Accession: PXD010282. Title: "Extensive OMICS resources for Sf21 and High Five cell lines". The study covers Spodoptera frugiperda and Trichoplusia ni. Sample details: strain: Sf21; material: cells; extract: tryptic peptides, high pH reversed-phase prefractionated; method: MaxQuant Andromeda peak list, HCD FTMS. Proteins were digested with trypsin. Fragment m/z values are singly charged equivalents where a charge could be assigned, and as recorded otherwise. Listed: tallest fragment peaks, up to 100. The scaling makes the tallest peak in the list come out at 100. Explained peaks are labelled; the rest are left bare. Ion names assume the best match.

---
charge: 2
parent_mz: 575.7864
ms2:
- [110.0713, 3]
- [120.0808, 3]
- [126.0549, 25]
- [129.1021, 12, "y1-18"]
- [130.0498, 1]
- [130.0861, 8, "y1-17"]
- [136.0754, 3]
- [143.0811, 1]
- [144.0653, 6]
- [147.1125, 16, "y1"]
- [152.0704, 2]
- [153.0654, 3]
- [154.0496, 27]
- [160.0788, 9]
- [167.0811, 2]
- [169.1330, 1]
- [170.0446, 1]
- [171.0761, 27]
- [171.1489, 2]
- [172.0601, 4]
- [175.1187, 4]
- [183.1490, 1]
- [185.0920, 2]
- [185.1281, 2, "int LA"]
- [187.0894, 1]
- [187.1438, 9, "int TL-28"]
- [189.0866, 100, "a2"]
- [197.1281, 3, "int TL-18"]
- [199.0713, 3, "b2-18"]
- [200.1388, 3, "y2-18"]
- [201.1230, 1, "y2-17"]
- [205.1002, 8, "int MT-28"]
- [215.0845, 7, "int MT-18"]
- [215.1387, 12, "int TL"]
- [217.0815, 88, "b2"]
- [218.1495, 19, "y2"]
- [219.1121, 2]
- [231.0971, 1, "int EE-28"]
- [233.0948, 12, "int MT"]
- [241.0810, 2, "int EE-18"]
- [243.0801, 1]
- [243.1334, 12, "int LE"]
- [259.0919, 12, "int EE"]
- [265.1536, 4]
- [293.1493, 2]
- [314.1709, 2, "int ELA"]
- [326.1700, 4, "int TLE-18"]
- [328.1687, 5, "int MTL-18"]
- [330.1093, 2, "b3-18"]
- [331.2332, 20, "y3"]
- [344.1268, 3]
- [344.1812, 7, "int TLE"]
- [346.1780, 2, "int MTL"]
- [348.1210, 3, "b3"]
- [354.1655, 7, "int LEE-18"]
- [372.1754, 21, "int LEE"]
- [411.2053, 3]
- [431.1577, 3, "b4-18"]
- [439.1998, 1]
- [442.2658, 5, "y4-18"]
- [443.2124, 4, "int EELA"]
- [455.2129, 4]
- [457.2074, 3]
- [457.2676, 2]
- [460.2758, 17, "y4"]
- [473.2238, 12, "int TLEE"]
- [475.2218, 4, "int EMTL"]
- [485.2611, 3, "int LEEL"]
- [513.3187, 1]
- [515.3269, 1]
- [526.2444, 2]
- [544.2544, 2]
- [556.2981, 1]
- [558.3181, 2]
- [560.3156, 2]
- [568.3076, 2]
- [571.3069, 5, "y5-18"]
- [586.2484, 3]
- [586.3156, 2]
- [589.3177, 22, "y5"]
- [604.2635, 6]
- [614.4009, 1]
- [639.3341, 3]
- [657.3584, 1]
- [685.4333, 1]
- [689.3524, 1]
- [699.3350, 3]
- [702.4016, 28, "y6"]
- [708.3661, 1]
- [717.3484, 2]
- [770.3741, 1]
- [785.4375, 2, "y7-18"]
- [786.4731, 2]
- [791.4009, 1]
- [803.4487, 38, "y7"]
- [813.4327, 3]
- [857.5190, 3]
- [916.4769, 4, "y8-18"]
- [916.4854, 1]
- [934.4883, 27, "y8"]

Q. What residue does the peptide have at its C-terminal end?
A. It is lysine (K).

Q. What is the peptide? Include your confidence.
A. SEMTLEELAK
P(correct): 99%

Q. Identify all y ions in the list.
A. y1, y2, y3, y4, y5, y6, y7 and y8.

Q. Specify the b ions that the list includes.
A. b2 and b3.

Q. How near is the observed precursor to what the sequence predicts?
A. The theoretical value, m/z 575.7866, yields a relative error of -0.4 ppm.

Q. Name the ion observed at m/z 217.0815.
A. The peak at m/z 217.0815 is the ion b2, which here means the first 2 residues (SE), charge 1+.